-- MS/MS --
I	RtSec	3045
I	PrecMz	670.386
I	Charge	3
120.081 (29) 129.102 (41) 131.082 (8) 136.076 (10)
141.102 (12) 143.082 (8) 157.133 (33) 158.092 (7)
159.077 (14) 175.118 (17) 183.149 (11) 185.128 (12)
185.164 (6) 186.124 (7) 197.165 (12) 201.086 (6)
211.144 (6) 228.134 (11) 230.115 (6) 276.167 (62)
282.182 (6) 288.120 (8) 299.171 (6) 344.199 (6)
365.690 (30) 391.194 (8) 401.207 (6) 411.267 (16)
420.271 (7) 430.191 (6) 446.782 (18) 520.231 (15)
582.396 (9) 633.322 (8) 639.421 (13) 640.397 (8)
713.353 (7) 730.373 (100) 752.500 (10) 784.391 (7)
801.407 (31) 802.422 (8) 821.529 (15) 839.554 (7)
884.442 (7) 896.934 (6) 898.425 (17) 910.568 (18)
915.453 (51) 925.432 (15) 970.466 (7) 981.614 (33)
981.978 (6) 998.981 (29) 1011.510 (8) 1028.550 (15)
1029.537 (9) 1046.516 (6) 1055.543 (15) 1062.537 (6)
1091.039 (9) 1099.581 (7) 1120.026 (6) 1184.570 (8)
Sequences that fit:
- (cam)-KILGLGLSAALNAPIEDTR: 0.45
- K(cam)ILGLGLSAALNAPIEDTR: 0.40
From protein: Propionyl CoA carboxylase beta subunit (lpg1827, Q5ZUH1)
Residues: 511-529
Matched peaks, taking the likeliest candidate: 131.082 (internal-SA-CO) | 141.102 (b2-H2O^2+) | 143.082 (internal-AA) | 157.133 (internal-AL-CO) | 158.092 (y1-NH3) | 159.077 (internal-SA) | 175.118 (y1) | 183.149 (internal-PI-CO) | 185.128 (internal-AL) | 186.124 (b1) | 211.144 (internal-PI) | 228.134 (internal-LN) | 230.115 (internal-SAA) | 276.167 (y2) | 282.182 (b2-NH3) | 299.171 (internal-ALN) | 365.690 (y6^2+) | 391.194 (y3) | 401.207 (y7^2+) | 411.267 (b8-H2O^2+) | 420.271 (b8^2+) | 446.782 (b9-H2O^2+) | 520.231 (y4) | 582.396 (b5) | 633.322 (y5) | 639.421 (b6) | 640.397 (b13^2+) | 713.353 (y6-NH3) | 730.373 (y6) | 752.500 (b7) | 784.391 (y7-NH3) | 801.407 (y7) | 821.529 (b8-H2O) | 898.425 (y8-NH3) | 910.568 (b9) | 915.453 (y8) | 981.614 (b10) | 1011.510 (y9-NH3) | 1028.550 (y9) | 1099.581 (y10)

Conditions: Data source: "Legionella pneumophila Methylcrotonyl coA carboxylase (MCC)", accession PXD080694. Species listed for the study: Legionella pneumophila subsp. pneumophila and Legionella pneumophila subsp. pneumophila str. Philadelphia 1. Conditions of this sample: strain: Philadelphia 1 (ATCC 33152); extract: StrepXT affinity purification, SDS-PAGE gel band. Cleavage enzyme: trypsin. Acquisition instrument: Orbitrap Exploris 240.